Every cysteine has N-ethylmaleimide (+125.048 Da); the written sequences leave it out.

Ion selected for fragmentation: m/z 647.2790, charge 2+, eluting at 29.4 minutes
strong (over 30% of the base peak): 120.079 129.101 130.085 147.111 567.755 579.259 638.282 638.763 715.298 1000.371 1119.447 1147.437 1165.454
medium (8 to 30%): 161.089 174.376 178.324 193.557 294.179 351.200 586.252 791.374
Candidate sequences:
* RGENEECGFK | 0.99
Mods: only the fixed ones
Mass error: -1.6 ppm
Intensity explained: 78%
Bonds covered: 5 of 9
Observed mass: 1292.543 Da
Order not shown by the fragments: R1-E5
Interpreted peaks: Imm-F (120.08) | y1-H2O (129.10) | y1-NH3 (130.09) | y1 (147.11) | y2 (294.18) | y3 (351.20) | y4 (579.26) | b5 (586.25) | precursor-NH3(2+) (638.76) | b6 (715.30) | b8 (1000.37) | y9-H2O (1119.45) | b9 (1147.44)

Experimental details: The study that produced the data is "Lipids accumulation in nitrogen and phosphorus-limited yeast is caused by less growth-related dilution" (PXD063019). Species listed for the study: Yarrowia lipolytica and Rhodotorula toruloides. Recorded for this sample: strain: IFO0880; material: cells; method: label-free data-dependent acquisition, Orbitrap Fusion Lumos. The digest was prepared with trypsin. Fragmentation | HCD.